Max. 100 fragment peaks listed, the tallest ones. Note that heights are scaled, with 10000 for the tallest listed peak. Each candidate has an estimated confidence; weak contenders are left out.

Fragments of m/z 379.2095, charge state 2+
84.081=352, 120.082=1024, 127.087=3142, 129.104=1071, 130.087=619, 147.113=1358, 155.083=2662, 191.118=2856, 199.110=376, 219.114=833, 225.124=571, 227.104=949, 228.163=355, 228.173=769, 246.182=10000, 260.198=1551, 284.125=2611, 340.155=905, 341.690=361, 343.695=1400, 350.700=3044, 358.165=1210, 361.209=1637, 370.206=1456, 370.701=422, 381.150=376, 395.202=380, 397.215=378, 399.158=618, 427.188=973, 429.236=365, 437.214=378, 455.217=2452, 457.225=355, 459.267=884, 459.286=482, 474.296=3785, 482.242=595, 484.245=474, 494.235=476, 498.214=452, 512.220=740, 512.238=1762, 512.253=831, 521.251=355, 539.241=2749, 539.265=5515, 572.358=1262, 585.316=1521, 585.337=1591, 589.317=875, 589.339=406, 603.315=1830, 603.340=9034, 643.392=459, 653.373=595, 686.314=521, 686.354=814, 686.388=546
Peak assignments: 147.113 = y1, 246.182 = y2, 361.209 = y3, 474.296 = y4, 603.340 = y5, 350.700 = y6++, 155.083 = b2, 284.125 = b3, 397.215 = b4, 512.238 = b5, 129.104 = y1-H2O, 130.087 = y1-NH3, 228.173 = y2-H2O, 585.316 = y5-H2O, 341.690 = y6-H2O++, 494.235 = b5-H2O, 127.087 = a2, 484.245 = a5, 370.206 = parent-H2O++, 370.701 = parent-NH3++, 199.110 = internal PE-CO, 227.104 = internal PE, 340.155 = internal EID-H2O, 358.165 = internal EID, 455.217 = internal PEID, 84.081 = immonium K-NH3
Peptide call: GPEIDVK, tentative, 50% / GPELDVK, tentative, 50%

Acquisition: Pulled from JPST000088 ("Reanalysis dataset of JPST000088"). The sample derives from Homo sapiens. Proteins were digested with trypsin. Note that the instrument was TripleTOF 5600.